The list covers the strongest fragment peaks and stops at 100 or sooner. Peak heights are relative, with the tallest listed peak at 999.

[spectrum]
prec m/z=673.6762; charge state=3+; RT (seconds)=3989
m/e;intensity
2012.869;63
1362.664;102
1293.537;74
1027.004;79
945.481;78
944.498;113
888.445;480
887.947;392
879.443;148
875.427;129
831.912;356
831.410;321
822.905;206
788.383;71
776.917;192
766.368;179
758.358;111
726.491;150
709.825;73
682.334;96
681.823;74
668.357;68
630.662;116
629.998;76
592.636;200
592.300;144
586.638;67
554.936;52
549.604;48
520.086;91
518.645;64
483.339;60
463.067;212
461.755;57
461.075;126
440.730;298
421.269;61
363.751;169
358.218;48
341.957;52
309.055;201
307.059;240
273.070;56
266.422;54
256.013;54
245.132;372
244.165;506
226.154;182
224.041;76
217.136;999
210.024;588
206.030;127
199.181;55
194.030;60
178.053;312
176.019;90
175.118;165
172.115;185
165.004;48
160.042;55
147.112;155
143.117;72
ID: MLLGNKC[Carbamidomethyl]DMDDKRVVPK
How sure: 99%
PTMs: carbamidomethylation on C7
Precursor mass error: -2.2 ppm
Matched intensity: 53%
Measured neutral mass: 2018.007 Da
Order not fixed by the main ion series: G4-K6, C7-D10, K12-V15
Peak annotations:
y1	147.11
y2	244.17
y6	726.49
y6++	363.75
y7++	421.27
y11	1362.66
y11++	681.82
y14++	831.41
y15++	887.95
y15+++	592.30
y16++	944.50
y16+++	630.00
b2	245.13
b3	358.22
b11	1293.54
b15++	888.45
y2-H2O	226.15
y14-NH3++	822.91
b15-H2O++	879.44
a2	217.14
internal-KRVV	483.34
y15+++ isotope	592.64
y14++ isotope	831.91

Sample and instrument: The study's record names Homo sapiens and Mus musculus. The protease here was trypsin. Instrument: Q Exactive.